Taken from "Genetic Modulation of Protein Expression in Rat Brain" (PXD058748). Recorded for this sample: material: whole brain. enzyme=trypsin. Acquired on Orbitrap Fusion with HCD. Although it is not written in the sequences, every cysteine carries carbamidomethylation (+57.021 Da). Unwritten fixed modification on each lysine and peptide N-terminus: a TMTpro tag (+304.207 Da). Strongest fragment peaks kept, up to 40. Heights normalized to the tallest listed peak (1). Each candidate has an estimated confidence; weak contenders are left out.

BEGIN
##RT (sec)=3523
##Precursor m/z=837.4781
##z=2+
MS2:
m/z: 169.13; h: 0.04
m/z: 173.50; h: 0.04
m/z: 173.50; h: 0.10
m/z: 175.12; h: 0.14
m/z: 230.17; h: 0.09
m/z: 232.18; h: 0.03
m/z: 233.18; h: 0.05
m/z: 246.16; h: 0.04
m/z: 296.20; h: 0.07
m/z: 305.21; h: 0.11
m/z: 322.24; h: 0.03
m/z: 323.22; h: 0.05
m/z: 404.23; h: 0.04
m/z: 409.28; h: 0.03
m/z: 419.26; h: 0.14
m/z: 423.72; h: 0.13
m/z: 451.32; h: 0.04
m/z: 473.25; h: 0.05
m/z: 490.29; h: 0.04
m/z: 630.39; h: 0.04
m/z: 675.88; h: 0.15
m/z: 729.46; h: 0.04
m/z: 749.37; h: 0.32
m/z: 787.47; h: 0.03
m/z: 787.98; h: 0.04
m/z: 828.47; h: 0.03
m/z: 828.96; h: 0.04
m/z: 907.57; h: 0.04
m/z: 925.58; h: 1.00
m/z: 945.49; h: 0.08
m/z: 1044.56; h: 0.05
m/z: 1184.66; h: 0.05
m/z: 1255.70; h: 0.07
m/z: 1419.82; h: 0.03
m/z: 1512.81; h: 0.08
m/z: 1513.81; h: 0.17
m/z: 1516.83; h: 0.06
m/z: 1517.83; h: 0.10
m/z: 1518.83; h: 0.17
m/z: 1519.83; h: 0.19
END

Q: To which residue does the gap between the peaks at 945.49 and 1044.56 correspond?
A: gap=99.07; residue=valine (V); residue mass=99.07

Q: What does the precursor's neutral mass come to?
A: Subtract 1.00728 from the m/z and multiply the result by 2: 1672.942 Da.

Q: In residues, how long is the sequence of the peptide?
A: 14 residues long.

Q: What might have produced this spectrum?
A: NAGSDPVVIISAAR, probability 0.99

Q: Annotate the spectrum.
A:
175.12	y1
246.16	y2
404.23	y4
630.39	y6
729.46	y7
925.58	y9
1184.66	y12
1255.70	y13
419.26	b1
490.29	b2
749.37	b5
945.49	b7
1044.56	b8
907.57	y9-H2O
828.47	precursor-H2O²⁺
828.96	precursor-NH3²⁺
296.20	int PVV
409.28	int PVVI
305.21	whole tag

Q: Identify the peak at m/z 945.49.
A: Peak m/z 945.49 -> b7: the first 7 residues (NAGSDPV), charge 1+.